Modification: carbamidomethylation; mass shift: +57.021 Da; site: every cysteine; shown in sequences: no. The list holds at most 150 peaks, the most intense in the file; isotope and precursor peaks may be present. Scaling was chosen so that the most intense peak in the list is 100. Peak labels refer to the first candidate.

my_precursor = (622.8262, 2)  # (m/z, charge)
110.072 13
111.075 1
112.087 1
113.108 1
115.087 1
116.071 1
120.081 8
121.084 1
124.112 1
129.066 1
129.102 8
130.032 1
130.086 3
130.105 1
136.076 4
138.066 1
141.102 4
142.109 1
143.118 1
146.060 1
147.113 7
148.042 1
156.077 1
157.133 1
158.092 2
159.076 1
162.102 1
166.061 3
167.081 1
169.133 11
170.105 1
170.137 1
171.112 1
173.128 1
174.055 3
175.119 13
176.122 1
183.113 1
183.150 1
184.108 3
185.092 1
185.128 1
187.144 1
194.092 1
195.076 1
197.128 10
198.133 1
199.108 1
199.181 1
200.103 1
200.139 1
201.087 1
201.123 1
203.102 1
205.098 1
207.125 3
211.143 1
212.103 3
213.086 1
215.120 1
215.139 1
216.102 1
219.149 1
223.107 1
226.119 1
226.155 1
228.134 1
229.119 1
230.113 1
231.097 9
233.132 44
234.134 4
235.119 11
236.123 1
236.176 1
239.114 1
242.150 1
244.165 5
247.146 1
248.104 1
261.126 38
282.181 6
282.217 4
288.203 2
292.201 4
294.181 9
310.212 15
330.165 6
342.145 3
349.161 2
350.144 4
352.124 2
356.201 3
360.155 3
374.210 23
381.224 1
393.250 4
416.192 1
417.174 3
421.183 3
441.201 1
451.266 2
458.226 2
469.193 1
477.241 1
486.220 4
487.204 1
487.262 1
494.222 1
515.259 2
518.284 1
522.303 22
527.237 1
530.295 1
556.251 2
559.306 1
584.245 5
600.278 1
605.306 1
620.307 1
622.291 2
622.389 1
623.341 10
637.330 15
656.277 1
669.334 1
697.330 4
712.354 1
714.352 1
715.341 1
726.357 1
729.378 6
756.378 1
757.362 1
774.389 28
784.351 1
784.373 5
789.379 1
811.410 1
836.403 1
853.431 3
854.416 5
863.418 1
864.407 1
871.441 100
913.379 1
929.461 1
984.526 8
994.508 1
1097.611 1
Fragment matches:
ion	m/z
imm(H)	110.07
imm(H) M+1	111.08
imm(R-NH3)	112.09
imm(Y)	136.08
y1-NH3	158.09
y1	175.12
y1 M+1	176.12
int. IP-CO	183.15
b2-CH4SO	197.13
b2-CH4SO M+1	198.13
int. PH-CO	207.13
int. IP	211.14
a2	233.13
a2 M+1	234.13
int. PH	235.12
int. PH M+1	236.12
b2	261.13
y2	288.20
b3-CH4SO	310.21
int. PHD	350.14
b3-H2O	356.20
b3	374.21
int. PHDA	421.18
y3	451.27
y4	522.30
int. PHDAY	584.25
y5-NH3	620.31
y5	637.33
int. PHDAYI	697.33
y6-H2O	756.38
y6-NH3	757.36
y6	774.39
y7-H2O	853.43
y7-NH3	854.42
y7	871.44
y8	984.53
y9	1097.61
Sequence: M(+15.99)LIPHDAYIR (prob. 99%)
Theoretical neutral mass: 1243.6383 Da; Precursor mass error: -0.4 ppm; Share of listed intensity explained: 65%; Bonds covered: 9 of 9; Measured neutral mass: 1243.638 Da; Residues the ladder does not order: none

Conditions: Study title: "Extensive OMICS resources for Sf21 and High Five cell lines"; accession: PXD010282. Organisms in this study: Spodoptera frugiperda and Trichoplusia ni. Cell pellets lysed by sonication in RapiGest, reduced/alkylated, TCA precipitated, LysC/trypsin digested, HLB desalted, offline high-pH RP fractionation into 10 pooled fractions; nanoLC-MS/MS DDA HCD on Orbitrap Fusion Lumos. Conditions of this sample: strain: Sf21; material: cells; extract: tryptic peptides, high pH reversed-phase prefractionated; method: MaxQuant Andromeda peak list, HCD FTMS. Enzyme used for proteolysis: trypsin. The peak lists were processed by MaxQuant, which moves fragments of known charge to their 1+ m/z.